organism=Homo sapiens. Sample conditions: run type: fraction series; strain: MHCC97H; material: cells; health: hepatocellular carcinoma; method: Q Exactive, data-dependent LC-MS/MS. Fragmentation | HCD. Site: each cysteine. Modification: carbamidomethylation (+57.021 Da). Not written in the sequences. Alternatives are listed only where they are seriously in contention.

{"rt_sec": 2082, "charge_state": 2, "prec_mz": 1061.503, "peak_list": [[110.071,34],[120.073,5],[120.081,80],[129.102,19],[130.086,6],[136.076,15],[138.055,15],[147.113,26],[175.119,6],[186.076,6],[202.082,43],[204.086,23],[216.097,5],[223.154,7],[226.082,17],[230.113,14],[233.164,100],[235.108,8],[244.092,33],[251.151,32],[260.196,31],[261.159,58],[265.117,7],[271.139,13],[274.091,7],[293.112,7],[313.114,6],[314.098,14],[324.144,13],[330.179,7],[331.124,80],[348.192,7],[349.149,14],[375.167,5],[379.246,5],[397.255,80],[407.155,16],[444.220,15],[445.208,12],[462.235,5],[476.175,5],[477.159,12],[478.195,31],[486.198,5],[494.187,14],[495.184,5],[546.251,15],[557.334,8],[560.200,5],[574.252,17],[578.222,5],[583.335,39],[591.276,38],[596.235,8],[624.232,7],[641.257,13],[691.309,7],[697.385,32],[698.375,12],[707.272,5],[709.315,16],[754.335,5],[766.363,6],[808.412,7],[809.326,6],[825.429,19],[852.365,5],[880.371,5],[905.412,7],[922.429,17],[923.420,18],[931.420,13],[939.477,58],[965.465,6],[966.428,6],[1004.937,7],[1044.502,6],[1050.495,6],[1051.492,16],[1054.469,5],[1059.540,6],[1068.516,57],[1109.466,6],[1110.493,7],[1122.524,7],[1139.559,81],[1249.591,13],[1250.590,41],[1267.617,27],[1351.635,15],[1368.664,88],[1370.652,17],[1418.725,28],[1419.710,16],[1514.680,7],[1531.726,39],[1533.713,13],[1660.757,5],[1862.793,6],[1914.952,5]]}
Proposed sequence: IFSNEYTQAENQNWHLK (near certain)
Formula: C95H136N26O30
Matched intensity: 80%
Protein match: Testin (TES, Q9UGI8)
Neutral mass: 2120.991 Da
Stretches of unproven order: I1-F2
Identified fragments: 147.113 [y1] | 260.196 [y2] | 397.255 [y3] | 583.335 [y4] | 697.385 [y5] | 825.429 [y6] | 939.477 [y7] | 1068.516 [y8] | 1139.559 [y9] | 1267.617 [y10] | 1368.664 [y11] | 1531.726 [y12] | 766.363 [y12 2+] | 1660.757 [y13] | 931.420 [y15 2+] | 261.159 [b2] | 348.192 [b3] | 462.235 [b4] | 591.276 [b5] | 754.335 [b6] | 1054.469 [b9] | 1862.793 [b15] | 129.102 [y1-H2O] | 130.086 [y1-NH3] | 379.246 [y3-H2O] | 808.412 [y6-NH3] | 1051.492 [y8-NH3] | 1122.524 [y9-NH3] | 1249.591 [y10-H2O] | 1250.590 [y10-NH3] | 1351.635 [y11-NH3] | 1514.680 [y12-NH3] | 922.429 [y15-H2O 2+] | 330.179 [b3-H2O] | 444.220 [b4-H2O] | 445.208 [b4-NH3] | 574.252 [b5-NH3] | 966.428 [b8-NH3] | 233.164 [a2] | 202.082 [int. SN] | 216.097 [int. NE-CO] | 223.154 [int. HL-CO] | 226.082 [int. NE-H2O] | 230.113 [int. TQ] | 235.108 [int. FS] | 244.092 [int. NE] | 251.151 [int. HL] | 265.117 [int. YT] | 293.112 [int. EY] | 313.114 [int. SNE-H2O] | 324.144 [int. WH] | 331.124 [int. SNE] | 349.149 [int. FSN] | 407.155 [int. NEY] | 478.195 [int. FSNE] | 494.187 [int. SNEY] | 110.071 [H immonium] | 120.081 [F immonium] | 136.076 [Y immonium]